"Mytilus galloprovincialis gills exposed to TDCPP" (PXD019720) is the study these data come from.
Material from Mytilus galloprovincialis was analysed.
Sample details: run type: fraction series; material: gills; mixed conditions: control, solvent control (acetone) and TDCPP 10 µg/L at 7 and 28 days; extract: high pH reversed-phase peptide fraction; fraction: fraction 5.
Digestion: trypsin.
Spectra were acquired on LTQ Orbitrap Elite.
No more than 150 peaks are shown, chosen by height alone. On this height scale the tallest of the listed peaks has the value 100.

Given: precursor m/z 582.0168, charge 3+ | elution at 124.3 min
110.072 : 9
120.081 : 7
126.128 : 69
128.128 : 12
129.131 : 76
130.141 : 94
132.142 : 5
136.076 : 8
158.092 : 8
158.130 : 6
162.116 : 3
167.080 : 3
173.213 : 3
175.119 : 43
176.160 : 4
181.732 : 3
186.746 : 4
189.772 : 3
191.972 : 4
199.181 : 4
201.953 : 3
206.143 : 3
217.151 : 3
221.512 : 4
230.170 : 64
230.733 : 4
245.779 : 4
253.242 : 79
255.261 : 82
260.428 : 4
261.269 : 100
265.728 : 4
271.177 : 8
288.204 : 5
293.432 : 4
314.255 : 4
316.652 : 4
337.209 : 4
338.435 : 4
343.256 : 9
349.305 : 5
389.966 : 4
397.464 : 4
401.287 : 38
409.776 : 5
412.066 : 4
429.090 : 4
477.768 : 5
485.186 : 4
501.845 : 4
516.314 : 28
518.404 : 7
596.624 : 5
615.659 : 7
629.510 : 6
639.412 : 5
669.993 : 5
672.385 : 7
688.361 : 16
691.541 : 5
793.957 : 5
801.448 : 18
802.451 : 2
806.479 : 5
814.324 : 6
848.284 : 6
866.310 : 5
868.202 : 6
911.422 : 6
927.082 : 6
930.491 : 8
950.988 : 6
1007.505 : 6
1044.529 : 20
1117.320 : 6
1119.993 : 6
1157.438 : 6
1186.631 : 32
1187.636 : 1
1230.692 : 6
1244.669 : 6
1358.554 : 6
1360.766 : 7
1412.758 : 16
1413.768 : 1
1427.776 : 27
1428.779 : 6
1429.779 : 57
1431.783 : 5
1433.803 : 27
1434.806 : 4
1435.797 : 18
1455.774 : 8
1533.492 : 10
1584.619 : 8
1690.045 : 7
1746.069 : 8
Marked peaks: tag reporter = 126.13, tag reporter = 128.13, tag reporter = 129.13, tag reporter = 130.14, y1-NH3 = 158.09, y1 = 175.12, tag ion = 230.17, y2-NH3 = 271.18, y2 = 288.20, b1 = 343.26, y3 = 401.29, y4 = 516.31, b8++ = 672.39, y6 = 688.36, y7 = 801.45, y7 M+1 = 802.45, y8 = 930.49, y9 = 1044.53
Candidate sequences:
#1 [+229.1629]-LK[+229.1629]NELGDDLLR | 99%
Elemental formula: C71[13C]8H136N18[15N]2O23; Monoisotopic mass: 1743.0296 Da; Error: -0.6 ppm; Intensity explained: 40%; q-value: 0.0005; From protein: Thioredoxin domain-containing protein 3 (MGAL_10B021546, A0A8B6BDL3); Location: 82-92; Protein's organism: Mytilus galloprovincialis; Order not shown by the fragments: G6-D7